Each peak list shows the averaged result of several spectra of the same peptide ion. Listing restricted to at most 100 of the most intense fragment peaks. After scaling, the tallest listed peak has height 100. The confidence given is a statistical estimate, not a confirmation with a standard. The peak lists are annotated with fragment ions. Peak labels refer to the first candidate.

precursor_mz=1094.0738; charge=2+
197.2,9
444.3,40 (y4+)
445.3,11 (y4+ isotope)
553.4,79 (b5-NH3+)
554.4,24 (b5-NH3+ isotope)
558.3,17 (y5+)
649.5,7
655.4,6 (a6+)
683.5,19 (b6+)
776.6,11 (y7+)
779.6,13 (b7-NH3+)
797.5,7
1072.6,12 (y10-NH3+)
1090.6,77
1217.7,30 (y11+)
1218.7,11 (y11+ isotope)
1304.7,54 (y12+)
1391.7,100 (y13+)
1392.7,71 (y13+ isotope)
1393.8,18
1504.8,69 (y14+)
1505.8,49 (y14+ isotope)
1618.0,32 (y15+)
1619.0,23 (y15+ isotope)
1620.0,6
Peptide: QLTNLLLSSQPESFANPATR (prob. 90%)
Formula: C95H155N27O32 | Calculated monoisotopic mass: 2186.1331 Da | Bonds covered: 8 of 19

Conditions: The sample was taken from Zea mays. Ion dissociation was performed by HCD. The fragment scans are low resolution (about ±0.5 m/z).